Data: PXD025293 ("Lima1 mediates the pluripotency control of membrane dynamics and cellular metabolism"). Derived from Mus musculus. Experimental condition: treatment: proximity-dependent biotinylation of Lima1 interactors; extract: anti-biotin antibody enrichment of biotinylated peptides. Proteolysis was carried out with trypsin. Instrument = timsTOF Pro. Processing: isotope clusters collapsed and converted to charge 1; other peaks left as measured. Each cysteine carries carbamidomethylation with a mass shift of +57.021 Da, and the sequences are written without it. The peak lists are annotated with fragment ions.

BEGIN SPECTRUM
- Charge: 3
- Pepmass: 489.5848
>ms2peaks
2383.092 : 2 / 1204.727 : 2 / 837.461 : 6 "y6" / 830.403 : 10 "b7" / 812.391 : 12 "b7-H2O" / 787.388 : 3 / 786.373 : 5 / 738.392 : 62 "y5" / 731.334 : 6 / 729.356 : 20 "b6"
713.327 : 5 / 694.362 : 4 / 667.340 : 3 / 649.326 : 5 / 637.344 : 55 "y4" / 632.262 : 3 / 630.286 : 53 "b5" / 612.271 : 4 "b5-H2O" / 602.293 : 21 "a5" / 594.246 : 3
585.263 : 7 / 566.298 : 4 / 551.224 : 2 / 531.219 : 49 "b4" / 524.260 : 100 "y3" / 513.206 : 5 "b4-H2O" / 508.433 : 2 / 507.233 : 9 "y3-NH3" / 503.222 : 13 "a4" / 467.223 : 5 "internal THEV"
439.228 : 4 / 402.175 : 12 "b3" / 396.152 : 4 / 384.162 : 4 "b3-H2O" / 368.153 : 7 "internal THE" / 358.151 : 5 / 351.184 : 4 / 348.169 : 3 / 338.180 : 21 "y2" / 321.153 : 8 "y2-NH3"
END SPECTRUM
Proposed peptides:
- YTHEVVTLWYR, 99%
Modifications: none
Elemental formula: C70H99N17O18
Monoisotopic mass: 1465.7354 Da
Precursor error: -1.9 ppm
Intensity explained: 86%
Cleavages seen: 7 of 10
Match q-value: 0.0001
Residues whose order the peaks leave open: Y1-H3, Y10-R11